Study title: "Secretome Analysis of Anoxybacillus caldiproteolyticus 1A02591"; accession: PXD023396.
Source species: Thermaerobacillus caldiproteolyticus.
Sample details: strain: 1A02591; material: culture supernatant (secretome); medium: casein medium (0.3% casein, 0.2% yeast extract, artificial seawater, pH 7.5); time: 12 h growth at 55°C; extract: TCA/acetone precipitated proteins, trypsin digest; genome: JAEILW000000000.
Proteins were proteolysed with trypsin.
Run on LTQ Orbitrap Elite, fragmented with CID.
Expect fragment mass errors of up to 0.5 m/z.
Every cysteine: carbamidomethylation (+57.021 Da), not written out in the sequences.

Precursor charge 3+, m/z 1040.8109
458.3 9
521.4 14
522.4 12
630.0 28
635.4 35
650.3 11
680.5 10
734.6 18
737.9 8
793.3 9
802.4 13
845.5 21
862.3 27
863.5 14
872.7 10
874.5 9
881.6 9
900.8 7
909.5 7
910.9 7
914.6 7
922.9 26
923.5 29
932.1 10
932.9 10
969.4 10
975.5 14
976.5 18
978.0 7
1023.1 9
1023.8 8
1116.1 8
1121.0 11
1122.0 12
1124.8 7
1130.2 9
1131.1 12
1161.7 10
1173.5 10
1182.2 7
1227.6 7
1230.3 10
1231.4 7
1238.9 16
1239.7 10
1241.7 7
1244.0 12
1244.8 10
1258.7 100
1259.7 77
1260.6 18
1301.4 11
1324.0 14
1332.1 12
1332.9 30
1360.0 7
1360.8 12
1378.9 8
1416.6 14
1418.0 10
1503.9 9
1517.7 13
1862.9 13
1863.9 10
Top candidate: TPMQWDDSEHAGFTTGTPWIQVNPNYK
Confidence in the match: firm, 99%
Monoisotopic mass: 3119.4083 Da
Matched intensity: 60%
Bonds covered: 14 of 26
Source protein: oligo-1,6-glucosidase (HNR31_001490, A0A7W0C023)
Position in protein: 421-447
Protein's organism: Thermaerobacillus caldiproteolyticus
Neutral mass: 3119.411 Da
Explained peaks:
1258.7 y10
1259.7 y10 isotope
635.4 y5
630.0 y10^2+
862.3 y7
922.9 b17-H2O^2+
845.5 y7-NH3
734.6 y6
1238.9 y22^2+
975.5 y8
1416.6 y12
521.4 y4
863.5 y7 isotope
802.4 b14^2+
1862.9 b17
1517.7 y13
1244.0 b22^2+
1332.1 y23^2+
932.1 b17^2+
1230.3 y22-H2O^2+
1161.7 y9
680.5 y11^2+
1863.9 b17 isotope
458.3 b4
881.6 b16^2+
1130.2 b20^2+
874.5 b7
1227.6 b10
1241.7 y10-NH3